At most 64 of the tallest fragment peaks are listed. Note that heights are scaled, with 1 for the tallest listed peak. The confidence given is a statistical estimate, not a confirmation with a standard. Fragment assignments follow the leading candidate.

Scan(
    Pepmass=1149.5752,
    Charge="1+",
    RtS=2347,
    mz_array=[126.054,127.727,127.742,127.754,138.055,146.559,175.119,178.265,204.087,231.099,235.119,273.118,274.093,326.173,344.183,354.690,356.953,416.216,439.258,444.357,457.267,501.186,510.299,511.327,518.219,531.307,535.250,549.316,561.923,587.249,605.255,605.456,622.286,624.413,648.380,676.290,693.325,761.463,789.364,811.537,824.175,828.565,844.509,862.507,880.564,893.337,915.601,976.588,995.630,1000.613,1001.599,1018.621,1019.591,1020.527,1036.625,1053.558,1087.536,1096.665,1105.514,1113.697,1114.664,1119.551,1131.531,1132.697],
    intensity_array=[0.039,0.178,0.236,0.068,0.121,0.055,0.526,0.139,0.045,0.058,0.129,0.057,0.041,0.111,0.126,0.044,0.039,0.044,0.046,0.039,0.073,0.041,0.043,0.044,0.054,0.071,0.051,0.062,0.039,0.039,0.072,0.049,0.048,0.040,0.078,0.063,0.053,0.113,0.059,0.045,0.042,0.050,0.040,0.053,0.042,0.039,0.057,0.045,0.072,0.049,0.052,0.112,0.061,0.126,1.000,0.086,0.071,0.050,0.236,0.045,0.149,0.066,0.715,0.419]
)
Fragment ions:
  175.119 y1
  231.099 b2
  344.183 b3
  457.267 b4
  510.299 b5-H2O
  518.219 y5-NH3
  535.250 y5
  605.255 y6-NH3
  622.286 y6
  676.290 y7-NH3
  693.325 y7
  1020.527 y10
Interpretation: ETILASSGTDR
Reliability: 99%
Modifications: none; Bonds covered: 7 of 10; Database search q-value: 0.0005; Observed mass: 1148.568 Da

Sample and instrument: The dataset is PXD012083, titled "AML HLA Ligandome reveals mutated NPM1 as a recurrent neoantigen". Sample source (organism): Homo sapiens. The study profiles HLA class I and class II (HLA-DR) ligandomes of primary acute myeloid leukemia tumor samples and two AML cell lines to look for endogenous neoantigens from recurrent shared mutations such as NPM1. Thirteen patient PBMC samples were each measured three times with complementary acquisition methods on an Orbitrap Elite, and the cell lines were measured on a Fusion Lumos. Experimental condition: clinical group: acute myeloid leukemia; extract: HLA-bound peptides (immunoprecipitation). Measurement was carried out with no protease digestion. Precursor fragmentation: HCD.